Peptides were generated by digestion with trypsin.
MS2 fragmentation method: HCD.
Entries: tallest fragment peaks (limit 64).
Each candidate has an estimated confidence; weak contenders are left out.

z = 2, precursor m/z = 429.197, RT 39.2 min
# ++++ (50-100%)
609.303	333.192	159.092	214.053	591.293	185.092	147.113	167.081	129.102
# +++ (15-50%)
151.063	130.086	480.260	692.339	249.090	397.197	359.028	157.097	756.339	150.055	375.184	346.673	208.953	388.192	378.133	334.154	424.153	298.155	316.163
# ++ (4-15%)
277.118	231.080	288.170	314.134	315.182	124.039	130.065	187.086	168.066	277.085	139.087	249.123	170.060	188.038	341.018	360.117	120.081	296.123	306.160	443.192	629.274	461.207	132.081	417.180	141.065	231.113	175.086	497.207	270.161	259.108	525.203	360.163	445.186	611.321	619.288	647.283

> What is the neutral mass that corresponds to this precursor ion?
856.379 Da. Working: subtract the proton mass 1.00728 from the m/z, then multiply by 2.

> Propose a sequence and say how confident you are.
TM(+15.99)EFWK
Certainty: very strong
Alternatives: none

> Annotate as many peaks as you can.
  120.081 imm(F)
  129.102 y1-H2O
  130.086 y1-NH3
  147.113 y1
  159.092 imm(W)
  185.092 b2-CH4SO
  231.080 b2-H2O
  249.090 b2
  249.123 EF-CO internal
  259.108 EF-H2O internal
  277.085 M(+15.99)E internal
  277.118 EF internal
  306.160 FW-CO internal
  314.134 b3-CH4SO
  315.182 y2-H2O
  316.163 y2-NH3
  333.192 y2
  334.154 FW internal
  378.133 b3
  397.197 prec-CH4SO++
  424.153 M(+15.99)EF internal
  480.260 y3
  497.207 a4
  525.203 b4
  591.293 y4-H2O
  609.303 y4
  647.283 b5-CH4SO
  692.339 y5-CH4SO
  756.339 y5

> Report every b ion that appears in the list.
b2, b3 and b4.

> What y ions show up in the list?
y1, y2, y3, y4 and y5.

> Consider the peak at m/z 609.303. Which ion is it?
The ion observed at m/z 609.303 is y4. It represents the last 4 residues (EFWK), charge 1+.